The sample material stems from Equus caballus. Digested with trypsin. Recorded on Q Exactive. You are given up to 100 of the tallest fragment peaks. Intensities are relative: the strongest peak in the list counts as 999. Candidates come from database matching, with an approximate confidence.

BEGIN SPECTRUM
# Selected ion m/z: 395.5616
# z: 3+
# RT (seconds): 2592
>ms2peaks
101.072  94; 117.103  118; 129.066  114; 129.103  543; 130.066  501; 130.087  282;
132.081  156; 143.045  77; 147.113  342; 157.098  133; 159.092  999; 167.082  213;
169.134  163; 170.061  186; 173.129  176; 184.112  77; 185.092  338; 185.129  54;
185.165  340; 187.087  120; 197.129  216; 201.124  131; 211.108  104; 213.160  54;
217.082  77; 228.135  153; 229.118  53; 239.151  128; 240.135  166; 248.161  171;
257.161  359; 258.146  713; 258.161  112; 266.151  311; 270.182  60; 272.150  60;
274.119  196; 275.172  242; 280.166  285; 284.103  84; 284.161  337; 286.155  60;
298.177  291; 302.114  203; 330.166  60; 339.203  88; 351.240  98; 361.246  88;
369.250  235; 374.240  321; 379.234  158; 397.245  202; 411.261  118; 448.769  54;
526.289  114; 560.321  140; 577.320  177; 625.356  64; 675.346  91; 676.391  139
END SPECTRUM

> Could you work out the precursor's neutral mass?
1183.663 Da, from (m/z − 1.00728) × 3.

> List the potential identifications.
VPSILDWVQK (very strong)

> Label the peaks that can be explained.
  147.113 y1
  275.172 y2
  374.240 y3
  560.321 y4
  675.346 y5
  197.129 b2
  284.161 b3
  397.245 b4
  625.356 b6
  129.103 y1-H2O
  130.087 y1-NH3
  257.161 y2-H2O
  258.146 y2-NH3
  272.150 y4-NH3^2+
  266.151 b3-H2O
  379.234 b4-H2O
  169.134 a2
  369.250 a4
  280.166 internal-PSI-H2O
  298.177 internal-PSI
  411.261 internal-PSIL
  526.289 internal-PSILD
  101.072 immonium Q
  159.092 immonium W

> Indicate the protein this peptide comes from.
Haptoglobin (LOC100067869, F6XWM5), residues 352 to 361.

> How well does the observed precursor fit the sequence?
Expected m/z 395.5606; deviation +2.4 ppm.